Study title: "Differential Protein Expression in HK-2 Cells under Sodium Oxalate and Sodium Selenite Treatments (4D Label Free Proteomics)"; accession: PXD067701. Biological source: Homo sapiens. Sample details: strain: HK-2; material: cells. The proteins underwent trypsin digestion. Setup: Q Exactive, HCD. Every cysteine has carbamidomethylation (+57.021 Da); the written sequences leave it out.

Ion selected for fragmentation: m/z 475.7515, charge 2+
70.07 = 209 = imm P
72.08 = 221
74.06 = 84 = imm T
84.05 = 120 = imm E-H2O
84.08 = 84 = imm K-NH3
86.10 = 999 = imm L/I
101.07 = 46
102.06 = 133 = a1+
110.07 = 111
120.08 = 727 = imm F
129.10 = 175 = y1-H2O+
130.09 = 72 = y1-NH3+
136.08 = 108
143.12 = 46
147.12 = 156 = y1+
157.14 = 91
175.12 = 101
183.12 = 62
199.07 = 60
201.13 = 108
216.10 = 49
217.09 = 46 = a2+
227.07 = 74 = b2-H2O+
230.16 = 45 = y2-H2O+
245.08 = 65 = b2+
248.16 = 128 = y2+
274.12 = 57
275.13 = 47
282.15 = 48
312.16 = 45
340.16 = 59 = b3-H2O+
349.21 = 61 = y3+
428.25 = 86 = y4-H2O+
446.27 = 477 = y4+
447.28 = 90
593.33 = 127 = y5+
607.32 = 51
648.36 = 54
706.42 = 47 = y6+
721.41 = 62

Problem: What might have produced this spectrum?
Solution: {"EDLFPTTK": "near certain"}

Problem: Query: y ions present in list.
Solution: y1, y2, y3, y4, y5 and y6.